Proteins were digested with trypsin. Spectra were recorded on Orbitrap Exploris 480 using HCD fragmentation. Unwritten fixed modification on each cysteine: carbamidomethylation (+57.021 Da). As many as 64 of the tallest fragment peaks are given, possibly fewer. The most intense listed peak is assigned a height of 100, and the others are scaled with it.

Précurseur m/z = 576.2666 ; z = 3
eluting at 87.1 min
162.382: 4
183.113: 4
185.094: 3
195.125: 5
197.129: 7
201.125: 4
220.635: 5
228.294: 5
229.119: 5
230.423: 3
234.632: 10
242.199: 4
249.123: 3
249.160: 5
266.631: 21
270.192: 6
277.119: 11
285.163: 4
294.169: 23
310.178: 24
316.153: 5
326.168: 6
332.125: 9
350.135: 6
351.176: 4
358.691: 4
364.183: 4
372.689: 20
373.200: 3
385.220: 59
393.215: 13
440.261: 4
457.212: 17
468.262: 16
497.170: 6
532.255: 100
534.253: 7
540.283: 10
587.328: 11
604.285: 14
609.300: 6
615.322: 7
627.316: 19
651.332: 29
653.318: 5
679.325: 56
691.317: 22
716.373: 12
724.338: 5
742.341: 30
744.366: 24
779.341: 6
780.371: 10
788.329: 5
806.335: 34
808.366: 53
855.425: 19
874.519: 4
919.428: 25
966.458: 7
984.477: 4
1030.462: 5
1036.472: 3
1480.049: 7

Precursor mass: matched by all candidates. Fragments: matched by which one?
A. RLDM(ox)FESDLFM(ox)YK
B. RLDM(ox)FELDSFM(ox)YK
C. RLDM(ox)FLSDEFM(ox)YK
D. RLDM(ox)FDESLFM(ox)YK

Option B: RLDM(ox)FELDSFM(ox)YK. Matched fragment ions of the b and y series: 10 for A, 13 for B, 8 for C and 8 for D.

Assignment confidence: secure
Ion assignments: 201.125 internal LD-CO, 229.119 internal LD, 242.199 a2, 249.123 internal FE-CO, 266.631 b4++, 270.192 b2, 277.119 internal FE, 310.178 y2, 316.153 internal LDS, 332.125 internal DSF-H2O, 350.135 internal DSF, 385.220 b3, 393.215 y3-CH4SO, 457.212 y3, 497.170 internal DSFM(ox), 532.255 b4, 540.283 y4-CH4SO, 604.285 y4, 615.322 b5-CH4SO, 627.316 y5-CH4SO, 651.332 a5, 679.325 b5, 691.317 y5, 742.341 y6-CH4SO, 744.366 b6-CH4SO, 780.371 a6, 788.329 y6-H2O, 806.335 y6, 808.366 b6, 855.425 y7-CH4SO, 919.428 y7, 1030.462 y8-H2O, 1036.472 b8